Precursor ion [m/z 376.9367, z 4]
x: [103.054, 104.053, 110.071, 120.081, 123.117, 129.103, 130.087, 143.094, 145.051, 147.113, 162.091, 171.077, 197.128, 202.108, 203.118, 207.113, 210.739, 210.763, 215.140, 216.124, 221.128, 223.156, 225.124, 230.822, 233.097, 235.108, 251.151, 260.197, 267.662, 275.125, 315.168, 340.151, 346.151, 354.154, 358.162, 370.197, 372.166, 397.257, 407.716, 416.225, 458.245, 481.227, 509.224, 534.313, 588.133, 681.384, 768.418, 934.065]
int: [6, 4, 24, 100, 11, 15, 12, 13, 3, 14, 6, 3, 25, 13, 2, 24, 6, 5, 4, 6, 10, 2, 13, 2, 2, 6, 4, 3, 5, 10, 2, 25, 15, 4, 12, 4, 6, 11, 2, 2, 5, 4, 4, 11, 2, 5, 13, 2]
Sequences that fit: {"ELDMTFSFHHLK": "99%"}
Modifications: none
Formula: C69H101N17O19S
Monoisotopic mass: 1503.7180 Da
Precursor mass error: -0.2 ppm
Explained intensity: 70%
Bond coverage: 8 of 11
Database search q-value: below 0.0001
Observed mass: 1503.718 Da
Matched peaks:
ion	m/z
F immonium	120.081
b(3)-H2O	340.151
int FS-CO	207.113
H immonium	110.071
y(1)-H2O	129.103
y(1)	147.113
y(6)	768.418
b(2)-H2O	225.124
b(3)	358.162
y(1)-NH3	130.087
y(3)	397.257
y(4)	534.313
int HH	275.125
int SFH	372.166
int FS	235.108
y(4)++	267.662
y(5)	681.384
y(7)++	458.245
int SFHH	509.224
M immonium	104.053
int HL	251.151
a(2)	215.140
int SFH-H2O	354.154
y(2)	260.197
int HL-CO	223.156
int MT	233.097

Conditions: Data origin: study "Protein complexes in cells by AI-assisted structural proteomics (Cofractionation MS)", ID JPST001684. Material from Bacillus subtilis subsp. subtilis str. 168 was analysed. Enzymatic digestion was performed using trypsin. Acquired on Q Exactive.